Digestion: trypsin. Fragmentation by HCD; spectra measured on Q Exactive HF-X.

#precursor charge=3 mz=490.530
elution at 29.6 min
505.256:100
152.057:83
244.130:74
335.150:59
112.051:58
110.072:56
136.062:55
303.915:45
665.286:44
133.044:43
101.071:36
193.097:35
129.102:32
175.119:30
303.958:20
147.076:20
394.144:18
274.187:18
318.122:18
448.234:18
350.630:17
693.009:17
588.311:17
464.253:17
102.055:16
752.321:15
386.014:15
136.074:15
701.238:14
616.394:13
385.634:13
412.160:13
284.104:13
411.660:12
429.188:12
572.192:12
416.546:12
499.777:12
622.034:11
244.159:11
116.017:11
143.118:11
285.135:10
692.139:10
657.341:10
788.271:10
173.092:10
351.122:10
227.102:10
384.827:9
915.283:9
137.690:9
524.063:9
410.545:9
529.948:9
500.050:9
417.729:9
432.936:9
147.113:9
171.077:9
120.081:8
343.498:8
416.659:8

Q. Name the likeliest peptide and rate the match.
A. QYHC[+57.0215]ESC[+57.0215]GIC[+57.0215]R
Probability correct: 99%
Also possible: none close

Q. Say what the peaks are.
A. 175.119 (y1), 335.150 (y2), 448.234 (y3), 505.256 (y4), 665.286 (y5), 752.321 (y6), 429.188 (b3), 318.122 (y2-17), 412.160 (b3-17), 572.192 (b4-17), 701.238 (b5-17), 350.630 (b5-18(2+)), 351.122 (b5-17(2+)), 788.271 (b6-17), 394.144 (b6-18(2+)), 101.071 (a1), 102.055 (Imm-E), 110.072 (Imm-H), 133.044 (Imm-C(cam)), 136.074 (Imm-Y)

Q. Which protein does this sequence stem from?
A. RING finger and CHY zinc finger domain-containing protein 1 (Rchy1, Q9CR50), residues 99 to 109.

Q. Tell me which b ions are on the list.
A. b3.

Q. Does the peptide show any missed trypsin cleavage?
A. Missed sites: 0.

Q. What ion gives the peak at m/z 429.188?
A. The signal at m/z 429.188 is annotated b3: the first 3 residues (QYH), charge 1+.